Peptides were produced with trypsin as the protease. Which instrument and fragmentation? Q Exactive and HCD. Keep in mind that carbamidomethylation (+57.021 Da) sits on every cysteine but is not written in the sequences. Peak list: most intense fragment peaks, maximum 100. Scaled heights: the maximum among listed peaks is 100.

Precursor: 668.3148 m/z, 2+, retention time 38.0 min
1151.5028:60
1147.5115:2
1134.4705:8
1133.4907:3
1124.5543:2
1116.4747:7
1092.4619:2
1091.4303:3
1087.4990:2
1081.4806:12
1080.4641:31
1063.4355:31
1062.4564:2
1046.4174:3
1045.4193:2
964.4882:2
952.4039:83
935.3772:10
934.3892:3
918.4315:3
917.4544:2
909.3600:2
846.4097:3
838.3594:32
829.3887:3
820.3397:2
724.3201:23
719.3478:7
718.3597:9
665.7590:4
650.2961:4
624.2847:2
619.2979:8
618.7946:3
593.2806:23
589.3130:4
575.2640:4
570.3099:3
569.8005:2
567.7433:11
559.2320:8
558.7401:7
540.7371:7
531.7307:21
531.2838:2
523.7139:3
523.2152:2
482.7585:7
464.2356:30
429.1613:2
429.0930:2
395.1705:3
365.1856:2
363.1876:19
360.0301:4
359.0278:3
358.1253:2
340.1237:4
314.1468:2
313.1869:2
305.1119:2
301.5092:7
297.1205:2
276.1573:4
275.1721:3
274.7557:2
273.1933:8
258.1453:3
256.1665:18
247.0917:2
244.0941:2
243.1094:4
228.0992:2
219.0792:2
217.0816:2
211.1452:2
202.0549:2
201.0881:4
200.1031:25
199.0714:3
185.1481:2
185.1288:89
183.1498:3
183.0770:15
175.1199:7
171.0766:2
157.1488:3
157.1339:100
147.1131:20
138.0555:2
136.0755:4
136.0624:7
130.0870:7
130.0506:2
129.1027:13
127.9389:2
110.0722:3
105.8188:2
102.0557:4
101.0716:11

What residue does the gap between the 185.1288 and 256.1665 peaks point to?
Gap: 71.0377 | Match: alanine (A) | Residue mass: 71.0371

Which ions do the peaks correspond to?
y1 147.11
y2 276.16
y3 363.19
y4 464.24
y5 593.28
y6 724.32
y7 838.36
y8 952.40
y9 1080.46
y9++ 540.74
y10 1151.50
b2 185.13
b3 256.17
y1-H2O 129.10
y1-NH3 130.09
y2-H2O 258.15
y5-H2O 575.26
y8-H2O 934.39
y8-NH3 935.38
y9-H2O 1062.46
y9-NH3 1063.44
y9-H2O++ 531.73
y10-H2O 1133.49
y10-NH3 1134.47
y10-NH3++ 567.74
y11-NH3++ 624.28
a2 157.13
int(SE-H2O) 199.07
int(AQ) 200.10
int(SE) 217.08
int(QN) 243.11
int(LAQ) 313.19
int(AQN) 314.15
imm. Q 101.07
imm. E 102.06

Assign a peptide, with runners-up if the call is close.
{"ALAQNNMETSEK": "very high, 99%"}

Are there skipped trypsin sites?
Count: 0.